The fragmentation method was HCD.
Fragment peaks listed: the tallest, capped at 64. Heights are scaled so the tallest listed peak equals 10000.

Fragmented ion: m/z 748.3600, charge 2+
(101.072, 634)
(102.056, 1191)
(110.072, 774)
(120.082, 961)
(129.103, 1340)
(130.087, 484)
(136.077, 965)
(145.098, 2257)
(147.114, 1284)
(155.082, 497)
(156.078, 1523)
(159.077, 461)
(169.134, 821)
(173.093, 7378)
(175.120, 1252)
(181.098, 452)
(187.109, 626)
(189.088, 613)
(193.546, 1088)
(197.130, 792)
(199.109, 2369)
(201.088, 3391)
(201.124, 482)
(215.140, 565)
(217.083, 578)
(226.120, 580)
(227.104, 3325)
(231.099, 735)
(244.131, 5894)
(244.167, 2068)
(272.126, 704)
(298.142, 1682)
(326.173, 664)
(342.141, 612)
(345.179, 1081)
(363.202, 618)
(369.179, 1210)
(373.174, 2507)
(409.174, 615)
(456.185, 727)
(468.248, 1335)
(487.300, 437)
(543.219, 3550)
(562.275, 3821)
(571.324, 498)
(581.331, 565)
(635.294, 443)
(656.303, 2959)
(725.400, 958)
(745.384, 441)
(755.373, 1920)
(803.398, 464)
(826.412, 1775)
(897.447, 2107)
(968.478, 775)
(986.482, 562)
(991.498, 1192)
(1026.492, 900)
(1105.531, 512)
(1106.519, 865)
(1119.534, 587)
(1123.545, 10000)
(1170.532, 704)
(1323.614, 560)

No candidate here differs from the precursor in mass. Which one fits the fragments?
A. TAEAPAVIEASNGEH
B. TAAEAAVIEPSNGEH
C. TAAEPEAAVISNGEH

The answer is C. Matched b and y ions: 10 for A, 10 for B and 15 for C.

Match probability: 0.99
Labelled peaks: 156.078 y1+; 342.141 y3+; 456.185 y4+; 543.219 y5+; 656.303 y6+; 755.373 y7+; 826.412 y8+; 897.447 y9+; 1026.492 y10+; 1123.545 y11+; 562.275 y11++; 1323.614 y13+; 173.093 b2+; 244.131 b3+; 373.174 b4+; 1105.531 y11-H2O+; 1106.519 y11-NH3+; 155.082 b2-H2O+; 226.120 b3-H2O+; 145.098 a2+; 345.179 a4+; 199.109 internal EP-CO; 201.088 internal AE; 201.124 internal IS; 227.104 internal EP; 272.126 internal AAE; 298.142 internal AEP; 369.179 internal AAEP; 468.248 internal PEAAV; 581.331 internal PEAAVI; 102.056 immonium E; 110.072 immonium H